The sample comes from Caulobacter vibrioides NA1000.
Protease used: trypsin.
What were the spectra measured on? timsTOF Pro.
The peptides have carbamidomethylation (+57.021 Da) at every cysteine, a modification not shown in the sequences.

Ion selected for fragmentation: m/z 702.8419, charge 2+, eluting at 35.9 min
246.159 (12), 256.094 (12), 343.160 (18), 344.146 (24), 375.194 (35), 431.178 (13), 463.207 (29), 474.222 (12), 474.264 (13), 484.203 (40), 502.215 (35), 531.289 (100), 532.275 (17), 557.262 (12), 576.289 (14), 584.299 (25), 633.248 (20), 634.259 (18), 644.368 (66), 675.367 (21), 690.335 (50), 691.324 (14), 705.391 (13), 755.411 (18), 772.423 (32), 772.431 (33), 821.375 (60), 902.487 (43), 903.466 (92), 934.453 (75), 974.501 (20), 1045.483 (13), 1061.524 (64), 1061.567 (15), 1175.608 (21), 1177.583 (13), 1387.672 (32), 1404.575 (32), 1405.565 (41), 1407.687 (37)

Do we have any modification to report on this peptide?
The answer is no.

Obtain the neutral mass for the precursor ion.
Take the m/z, subtract 1.00728, multiply what remains by 2, and you get 1403.669 Da.

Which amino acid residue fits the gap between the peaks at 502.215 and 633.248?
The distance between the peaks is 131.033, which fits the residue mass of methionine (M), 131.040.

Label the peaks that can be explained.
246.159 = y2 +AR, 375.194 = y3 +E, 474.264 = y4 +V, 531.289 = y5 +G, 644.368 = y6 +L, 772.431 = y7 +Q, 903.466 = y8 +M, 974.501 = y9 +A, 1061.524 = y10 +S, 344.146 = b3 +DID, 431.178 = b4 +S, 502.215 = b5 +A, 633.248 = b6 +M, 755.411 = y7-NH3, 484.203 = b5-H2O

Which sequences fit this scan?
DIDSAMQLGVEAR [0.99]

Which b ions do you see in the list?
b3, b4, b5 and b6.